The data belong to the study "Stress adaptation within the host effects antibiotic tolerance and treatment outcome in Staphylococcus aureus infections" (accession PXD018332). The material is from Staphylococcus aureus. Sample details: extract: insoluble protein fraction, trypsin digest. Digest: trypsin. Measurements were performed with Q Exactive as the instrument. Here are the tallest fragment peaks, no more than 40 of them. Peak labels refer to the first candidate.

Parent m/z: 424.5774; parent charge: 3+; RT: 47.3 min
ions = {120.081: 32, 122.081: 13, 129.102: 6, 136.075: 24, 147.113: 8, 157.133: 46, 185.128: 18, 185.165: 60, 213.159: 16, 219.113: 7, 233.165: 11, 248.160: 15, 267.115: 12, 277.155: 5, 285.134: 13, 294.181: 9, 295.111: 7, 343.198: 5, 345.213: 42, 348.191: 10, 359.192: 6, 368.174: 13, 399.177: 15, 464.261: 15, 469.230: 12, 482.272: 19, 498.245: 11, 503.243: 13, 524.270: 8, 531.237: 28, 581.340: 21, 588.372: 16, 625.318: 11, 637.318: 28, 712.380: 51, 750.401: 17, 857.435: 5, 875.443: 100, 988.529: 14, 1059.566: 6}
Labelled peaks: 147.113 = y1 +K; 248.160 = y2 +T; 345.213 = y3 +P; 482.272 = y4 +H; 581.340 = y5 +V; 712.380 = y6 +M; 875.443 = y7 +Y; 988.529 = y8 +I; 1059.566 = y9 +A; 213.159 = b2 +VL; 464.261 = b8²⁺; 129.102 = y1-H2O; 857.435 = y7-H2O; 185.165 = a2; 157.133 = internal LA-CO; 185.128 = internal LA; 267.115 = internal YM-CO; 277.155 = internal IY; 295.111 = internal YM; 348.191 = internal AIY; 368.174 = internal MVH; 531.237 = internal YMVH; 136.075 = imm. Y
Top candidate: VLAIYMVHPTK (99%)
PTMs: none | Calculated monoisotopic mass: 1270.7108 Da | Explained intensity: 70% | Bonds covered: 9 of 10 | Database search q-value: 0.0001 | Precursor neutral mass: 1270.710 Da | Order taken from the database: V1-L2